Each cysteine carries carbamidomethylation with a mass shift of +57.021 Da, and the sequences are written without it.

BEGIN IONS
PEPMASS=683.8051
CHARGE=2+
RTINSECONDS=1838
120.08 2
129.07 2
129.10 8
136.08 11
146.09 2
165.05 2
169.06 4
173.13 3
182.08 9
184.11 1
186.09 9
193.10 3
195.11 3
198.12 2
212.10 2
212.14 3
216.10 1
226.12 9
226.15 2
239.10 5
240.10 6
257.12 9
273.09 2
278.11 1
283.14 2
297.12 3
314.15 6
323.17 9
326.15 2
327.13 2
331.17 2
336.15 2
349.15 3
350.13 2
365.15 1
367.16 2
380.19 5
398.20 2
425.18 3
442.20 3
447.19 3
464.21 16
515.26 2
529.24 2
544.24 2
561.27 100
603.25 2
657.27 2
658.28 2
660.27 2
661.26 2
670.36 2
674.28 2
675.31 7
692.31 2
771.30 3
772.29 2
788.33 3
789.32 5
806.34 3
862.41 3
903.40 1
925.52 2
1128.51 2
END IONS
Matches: {"GQQQSYNPPQGY": 0.99}
Calculated mass: 1365.5949 Da | Explained intensity: 80% | Bonds covered: 10 of 11 | Source protein: RNA-binding protein FUS (FUS, P35637) | Neutral mass: 1365.596 Da
Assignments: 136.08 (Imm-Y); 169.06 (b2-NH3); 182.08 (y1); 184.11 (int(NP-CO)); 186.09 (b2); 195.11 (int(PP)); 198.12 (int(PQ-CO)); 212.10 (int(NP)); 216.10 (int(QS)); 226.12 (int(PQ)); 239.10 (y2); 257.12 (int(QQ)); 278.11 (int(YN)); 283.14 (int(PQG)); 297.12 (b3-NH3); 314.15 (b3); 323.17 (int(PPQ)); 349.15 (y3-H2O); 350.13 (y3-NH3); 365.15 (int(SYN)); 367.16 (y3); 380.19 (int(PPQG)); 425.18 (b4-NH3); 442.20 (b4); 447.19 (y4-NH3); 464.21 (y4); 529.24 (b5); 544.24 (y5-NH3); 561.27 (y5); 658.28 (y6-NH3); 674.28 (b6-H2O); 675.31 (y6); 692.31 (b6); 788.33 (b7-H2O); 789.32 (b7-NH3); 806.34 (b7); 903.40 (b8); 1128.51 (b10)

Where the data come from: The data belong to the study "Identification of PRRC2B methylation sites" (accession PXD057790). The sample is from Homo sapiens. Experimental condition: strain: HEK 293T; extract: chymotrypsin digest. Proteins were subjected to digestion with chymotrypsin. Run on Q Exactive, fragmented with HCD.